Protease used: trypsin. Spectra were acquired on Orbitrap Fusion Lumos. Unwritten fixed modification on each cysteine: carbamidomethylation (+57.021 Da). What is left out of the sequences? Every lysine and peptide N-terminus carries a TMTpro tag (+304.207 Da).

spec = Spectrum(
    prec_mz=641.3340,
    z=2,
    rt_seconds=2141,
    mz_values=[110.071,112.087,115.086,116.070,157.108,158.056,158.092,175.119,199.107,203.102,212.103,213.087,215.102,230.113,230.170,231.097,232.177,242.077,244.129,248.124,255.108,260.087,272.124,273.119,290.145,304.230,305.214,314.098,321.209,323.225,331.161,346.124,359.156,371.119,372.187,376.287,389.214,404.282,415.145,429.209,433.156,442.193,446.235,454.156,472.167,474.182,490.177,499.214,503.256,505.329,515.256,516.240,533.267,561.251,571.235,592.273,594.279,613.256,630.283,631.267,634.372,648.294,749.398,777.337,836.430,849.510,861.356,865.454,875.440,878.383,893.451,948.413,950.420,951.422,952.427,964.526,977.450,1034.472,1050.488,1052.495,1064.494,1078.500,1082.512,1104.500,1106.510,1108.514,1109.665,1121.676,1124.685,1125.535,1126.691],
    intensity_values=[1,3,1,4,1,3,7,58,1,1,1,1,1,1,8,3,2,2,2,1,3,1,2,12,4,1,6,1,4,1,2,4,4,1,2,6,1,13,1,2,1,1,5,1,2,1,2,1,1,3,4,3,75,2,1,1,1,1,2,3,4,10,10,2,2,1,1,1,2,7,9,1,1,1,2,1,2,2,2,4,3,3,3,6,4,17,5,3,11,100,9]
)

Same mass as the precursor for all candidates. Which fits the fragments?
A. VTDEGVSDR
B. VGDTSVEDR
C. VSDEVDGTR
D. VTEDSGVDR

Candidate D, VTEDSGVDR.

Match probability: 0.99
Assignments: [(112.087, "immonium R-NH3"), (157.108, "y1-H2O"), (158.092, "y1-NH3"), (175.119, "y1"), (203.102, "internal-TE-CO"), (213.087, "internal-TE-H2O"), (215.102, "internal-VD"), (231.097, "internal-TE"), (242.077, "internal-DSG-H2O"), (244.129, "internal-SGV"), (260.087, "internal-DSG"), (272.124, "internal-GVD"), (273.119, "y2-NH3"), (290.145, "y2"), (305.214, "whole tag"), (346.124, "internal-TED"), (359.156, "internal-DSGV"), (372.187, "y3-NH3"), (376.287, "a1"), (389.214, "y3"), (404.282, "b1"), (429.209, "y4-NH3"), (433.156, "internal-TEDS"), (446.235, "y4"), (505.329, "b2"), (515.256, "y5-H2O"), (516.240, "y5-NH3"), (533.267, "y5"), (630.283, "y6-H2O"), (631.267, "y6-NH3"), (634.372, "b3"), (648.294, "y6"), (749.398, "b4"), (777.337, "y7"), (836.430, "b5"), (861.356, "y8-NH3"), (865.454, "a6"), (875.440, "b6-H2O"), (878.383, "y8"), (893.451, "b6")]